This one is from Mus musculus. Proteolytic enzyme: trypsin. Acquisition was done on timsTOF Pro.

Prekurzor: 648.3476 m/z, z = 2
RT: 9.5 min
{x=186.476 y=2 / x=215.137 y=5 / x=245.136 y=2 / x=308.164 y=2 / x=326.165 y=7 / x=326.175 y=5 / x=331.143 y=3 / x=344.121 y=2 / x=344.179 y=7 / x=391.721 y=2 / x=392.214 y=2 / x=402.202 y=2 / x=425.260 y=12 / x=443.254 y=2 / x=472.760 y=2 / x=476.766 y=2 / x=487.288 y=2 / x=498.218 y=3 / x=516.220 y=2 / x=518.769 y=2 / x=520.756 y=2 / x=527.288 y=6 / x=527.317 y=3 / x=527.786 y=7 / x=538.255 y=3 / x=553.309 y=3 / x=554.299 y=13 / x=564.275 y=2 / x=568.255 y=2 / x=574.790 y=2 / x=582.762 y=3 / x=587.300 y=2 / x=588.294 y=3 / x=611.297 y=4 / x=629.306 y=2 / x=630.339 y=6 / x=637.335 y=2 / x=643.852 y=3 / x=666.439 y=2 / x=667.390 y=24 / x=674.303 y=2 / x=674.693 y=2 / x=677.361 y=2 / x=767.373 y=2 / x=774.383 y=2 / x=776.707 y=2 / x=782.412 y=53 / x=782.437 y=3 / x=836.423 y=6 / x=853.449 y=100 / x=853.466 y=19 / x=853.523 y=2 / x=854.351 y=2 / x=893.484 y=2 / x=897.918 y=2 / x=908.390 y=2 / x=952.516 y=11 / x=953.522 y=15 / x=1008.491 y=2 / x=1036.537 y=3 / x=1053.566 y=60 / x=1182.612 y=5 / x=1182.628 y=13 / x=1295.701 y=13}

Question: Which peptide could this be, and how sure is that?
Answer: LETVADIEHLR (confident, 99%)

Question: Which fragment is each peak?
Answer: {"y7": 853.45, "y9": 1053.57, "y6": 782.41, "y5": 667.39, "y4": 554.30, "y3": 425.26, "y8": 952.52, "b3": 344.18, "y9(2+) 13C": 527.79, "y7-NH3": 836.42, "y9(2+)": 527.29, "a2": 215.14, "b3-H2O": 326.18, "y10": 1182.61, "b6-H2O": 611.30, "y9-NH3": 1036.54, "y8(2+)": 476.77, "b9": 1008.49, "b4": 443.25, "y9-NH3(2+)": 518.77, "b6": 629.31}